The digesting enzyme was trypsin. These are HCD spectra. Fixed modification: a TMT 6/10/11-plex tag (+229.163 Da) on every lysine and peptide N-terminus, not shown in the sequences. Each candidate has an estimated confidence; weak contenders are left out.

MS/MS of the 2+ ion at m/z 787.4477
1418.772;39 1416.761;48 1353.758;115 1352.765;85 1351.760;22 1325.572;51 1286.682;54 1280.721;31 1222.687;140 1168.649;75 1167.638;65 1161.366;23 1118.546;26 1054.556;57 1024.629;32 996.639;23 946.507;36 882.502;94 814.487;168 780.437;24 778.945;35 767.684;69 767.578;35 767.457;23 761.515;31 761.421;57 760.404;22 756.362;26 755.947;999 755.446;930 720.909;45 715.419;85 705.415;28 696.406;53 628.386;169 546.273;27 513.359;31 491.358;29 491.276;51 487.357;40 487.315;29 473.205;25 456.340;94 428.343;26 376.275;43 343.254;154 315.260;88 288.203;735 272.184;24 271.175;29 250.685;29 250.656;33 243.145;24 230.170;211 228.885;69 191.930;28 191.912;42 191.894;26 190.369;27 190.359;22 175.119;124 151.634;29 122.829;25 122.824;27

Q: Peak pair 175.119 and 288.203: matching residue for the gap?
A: Delta = 113.084; match: leucine or isoleucine (L/I) (residue mass 113.084).

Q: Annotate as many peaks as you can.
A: 175.119 (y1), 230.170 (cleaved tag), 271.175 (y2-NH3), 288.203 (y2), 315.260 (a1), 343.254 (b1), 428.343 (a2), 456.340 (b2), 473.205 (internal PLM[Oxidation]D), 513.359 (b3), 628.386 (b4), 696.406 (y6-CH4SO), 715.419 (b5), 755.446 (parent-CH4SO²⁺), 755.947 (parent-CH4SO²⁺ isotope), 760.404 (y6), 814.487 (b6), 882.502 (y8-CH4SO), 946.507 (y8), 1024.629 (b8), 1054.556 (y10-CH4SO), 1118.546 (y10), 1167.638 (y11-CH4SO), 1168.649 (y11-CH4SO isotope), 1222.687 (b10-CH4SO), 1286.682 (b10)

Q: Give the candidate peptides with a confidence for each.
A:
1. LLGDSVPLM[Oxidation]DIR | firm, 99%

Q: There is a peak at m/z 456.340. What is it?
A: You are looking at b2 at m/z 456.340, which corresponds to the first 2 residues (LL), charge 1+.

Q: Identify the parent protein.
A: Septum site-determining protein MinD (minD, A0AAP8LWZ1), residues 239 to 250.

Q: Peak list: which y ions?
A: y1, y2, y6, y8 and y10.

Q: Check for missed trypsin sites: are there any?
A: The peptide contains none.